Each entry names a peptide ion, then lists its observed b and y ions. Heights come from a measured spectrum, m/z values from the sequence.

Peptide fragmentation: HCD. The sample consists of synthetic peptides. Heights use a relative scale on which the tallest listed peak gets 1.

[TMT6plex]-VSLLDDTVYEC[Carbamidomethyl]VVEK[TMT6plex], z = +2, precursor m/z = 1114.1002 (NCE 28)
329.239 <0.680>(b(1)) 376.276 <0.730>(y(1)) 416.271 <0.270>(b(2)) 505.318 <0.590>(y(2))
529.355 <0.580>(b(3)) 604.387 <0.520>(y(3)) 642.439 <0.490>(b(4)) 757.466 <0.860>(b(5))
863.486 <0.240>(y(5)) 872.493 <1.000>(b(6)) 973.540 <0.260>(b(7)) 992.528 <0.290>(y(6))
1072.609 <0.590>(b(8)) 1155.592 <0.720>(y(7)) 1235.672 <0.360>(b(9)) 1254.660 <0.230>(y(8))
1355.708 <0.810>(y(9)) 1364.715 <0.250>(b(10)) 1470.735 <0.700>(y(10)) 1585.762 <0.270>(y(11))
1698.846 <0.220>(y(12))

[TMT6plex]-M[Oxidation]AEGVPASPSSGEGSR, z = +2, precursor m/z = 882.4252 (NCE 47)
175.119 <0.910>(y(1)) 262.151 <0.120>(y(2)) 319.172 <1.000>(y(3)) 377.206 <0.150>(b(1))
448.215 <0.100>(y(4)) 505.237 <0.350>(y(5)) 577.285 <0.120>(b(3)) 592.269 <0.210>(y(6))
634.307 <0.210>(b(4)) 679.301 <0.110>(y(7)) 733.375 <0.120>(b(5)) 776.353 <0.550>(y(8))
863.385 <0.180>(y(9)) 934.422 <0.100>(y(10)) 1031.475 <0.700>(y(11)) 1130.544 <0.060>(y(12))
1187.565 <0.220>(y(13)) 1316.608 <0.080>(y(14)) 1387.645 <0.130>(y(15))

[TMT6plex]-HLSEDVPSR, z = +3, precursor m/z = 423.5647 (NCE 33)
175.119 <0.355>(y(1)) 180.106 <0.053>(y(3)²⁺) 262.151 <0.066>(y(2)) 284.176 <0.079>(b(3)²⁺)
348.698 <0.105>(b(4)²⁺) 359.204 <0.579>(y(3)) 406.211 <1.000>(b(5)²⁺) 455.745 <0.250>(b(6)²⁺)
458.272 <0.816>(y(4)) 504.272 <0.026>(b(7)²⁺) 547.788 <0.039>(b(8)²⁺) 573.299 <0.105>(y(5))
702.342 <0.066>(y(6)) 811.415 <0.039>(b(5)) 910.483 <0.026>(b(6))